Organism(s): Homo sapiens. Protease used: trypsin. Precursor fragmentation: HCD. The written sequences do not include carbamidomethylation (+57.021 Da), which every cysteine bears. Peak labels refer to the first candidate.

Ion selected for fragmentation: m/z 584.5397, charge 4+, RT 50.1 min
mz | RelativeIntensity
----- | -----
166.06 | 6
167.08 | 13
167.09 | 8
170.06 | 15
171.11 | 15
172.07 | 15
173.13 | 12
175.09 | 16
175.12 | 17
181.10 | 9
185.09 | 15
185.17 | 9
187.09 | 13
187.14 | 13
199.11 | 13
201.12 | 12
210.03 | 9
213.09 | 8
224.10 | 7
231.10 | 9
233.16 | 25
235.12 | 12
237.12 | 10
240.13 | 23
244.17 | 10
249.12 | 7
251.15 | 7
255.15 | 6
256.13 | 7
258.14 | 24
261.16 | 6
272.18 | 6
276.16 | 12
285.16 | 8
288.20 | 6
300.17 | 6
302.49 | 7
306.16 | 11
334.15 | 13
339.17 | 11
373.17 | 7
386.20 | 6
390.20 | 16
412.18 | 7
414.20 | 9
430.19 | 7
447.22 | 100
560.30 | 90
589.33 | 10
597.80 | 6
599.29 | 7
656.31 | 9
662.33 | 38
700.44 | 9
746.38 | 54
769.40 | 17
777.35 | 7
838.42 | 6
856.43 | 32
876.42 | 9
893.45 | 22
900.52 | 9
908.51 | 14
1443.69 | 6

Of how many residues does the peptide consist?
Residue count: 21.

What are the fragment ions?
276.16 → y2
390.20 → y3
447.22 → y4
560.30 → y5
746.38 → y6
893.45 → y7
258.14 → b2
656.31 → b6
769.40 → b7
856.43 → b8
373.17 → y3-NH3
187.09 → y3-NH3^2+
430.19 → y4-NH3
876.42 → y7-NH3
240.13 → b2-H2O
838.42 → b8-H2O
597.80 → b12-H2O^2+
167.08 → internal SP-H2O
171.11 → internal LG
172.07 → internal GN
173.13 → internal LS-CO
181.10 → internal PT-H2O
185.09 → internal SP
199.11 → internal PT
201.12 → internal LS
213.09 → internal TE-H2O
231.10 → internal TE
251.15 → internal HL
256.13 → internal PTG
272.18 → internal WL-CO
285.16 → internal LGN
300.17 → internal WL
306.16 → internal FW-CO
334.15 → internal FW
414.20 → internal LGNE

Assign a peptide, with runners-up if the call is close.
KEGFGHLSPTGTTEFWLGNEK
Match confidence: 99%

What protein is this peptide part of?
Fibrinogen gamma chain (FGG, P02679), residues 238 to 258.

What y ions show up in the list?
y2, y3, y4, y5, y6 and y7.

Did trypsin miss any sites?
Total missed: 1 (after K1).